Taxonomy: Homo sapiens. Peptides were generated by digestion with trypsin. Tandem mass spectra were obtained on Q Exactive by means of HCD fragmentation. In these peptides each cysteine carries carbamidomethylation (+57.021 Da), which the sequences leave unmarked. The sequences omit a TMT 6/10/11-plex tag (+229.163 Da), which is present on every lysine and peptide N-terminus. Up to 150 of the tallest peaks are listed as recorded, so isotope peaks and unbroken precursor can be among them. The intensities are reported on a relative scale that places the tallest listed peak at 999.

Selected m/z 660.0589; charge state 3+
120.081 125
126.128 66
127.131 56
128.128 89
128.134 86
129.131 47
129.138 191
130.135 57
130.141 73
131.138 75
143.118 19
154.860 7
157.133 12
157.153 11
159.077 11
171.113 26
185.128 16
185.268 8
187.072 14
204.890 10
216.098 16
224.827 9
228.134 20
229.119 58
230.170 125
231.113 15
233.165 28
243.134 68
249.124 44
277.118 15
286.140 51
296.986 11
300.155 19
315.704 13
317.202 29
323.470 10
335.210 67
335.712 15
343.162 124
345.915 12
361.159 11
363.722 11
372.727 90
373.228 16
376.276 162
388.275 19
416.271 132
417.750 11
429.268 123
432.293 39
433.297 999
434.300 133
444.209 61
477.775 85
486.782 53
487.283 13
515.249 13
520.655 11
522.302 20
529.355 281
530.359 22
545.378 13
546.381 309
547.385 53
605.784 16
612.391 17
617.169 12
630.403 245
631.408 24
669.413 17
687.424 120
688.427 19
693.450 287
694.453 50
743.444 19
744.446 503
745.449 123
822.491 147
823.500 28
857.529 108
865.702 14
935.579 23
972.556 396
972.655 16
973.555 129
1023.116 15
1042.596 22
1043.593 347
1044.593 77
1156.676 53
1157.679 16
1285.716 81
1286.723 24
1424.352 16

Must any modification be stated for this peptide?
No reportable modification.

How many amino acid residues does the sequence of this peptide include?
15 residues.

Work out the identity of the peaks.
- y1 +K, 376.28
- y2 +G, 433.30
- y3 +I, 546.38
- y4 +F, 693.45
- y5 +E, 822.49
- y6 +L, 935.58
- b1 +S, 317.20
- b2 +V, 416.27
- b3 +L, 529.36
- b4 +T, 630.40
- b5 +G, 687.42
- b6 +G, 744.45
- b7 +L, 857.53
- b8 +D, 972.56
- b9 +A, 1043.59
- b10 +L, 1156.68
- b11 +E, 1285.72
- b4-H2O, 612.39
- b5-H2O, 669.41
- a2, 388.28
- GL-CO internal, 143.12
- AL-CO internal, 157.13
- TG internal, 159.08
- GL internal, 171.11
- AL internal, 185.13
- DA internal, 187.07
- TGG internal, 216.10
- GGL internal, 228.13
- LD internal, 229.12
- LE internal, 243.13
- EF-CO internal, 249.12
- EF internal, 277.12
- GLD internal, 286.14
- LDA internal, 300.16
- GGLD internal, 343.16
- imm(F), 120.08
- intact tag, 230.17
- reporter, 126.13
- reporter, 127.13
- reporter, 128.13
- reporter, 128.13
- reporter, 129.13
- reporter, 129.14
- reporter, 130.14
- reporter, 130.14
- reporter, 131.14
- y2+i, 434.30
- b3+i, 530.36
- y3+i, 547.39
- b4+i, 631.41
- b5+i, 688.43
- y4+i, 694.45
- b6+i, 745.45
- y5+i, 823.50
- b8+i, 973.56
- b9+i, 1044.59
- b10+i, 1157.68
- b11+i, 1286.72

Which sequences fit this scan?
SVLTGGLDALEFIGK - firm

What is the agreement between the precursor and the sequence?
Theory gives m/z 660.0590; the error is then -0.2 ppm.

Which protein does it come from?
Protein NOXP20 (FAM114A1, Q8IWE2), residues 222 to 236.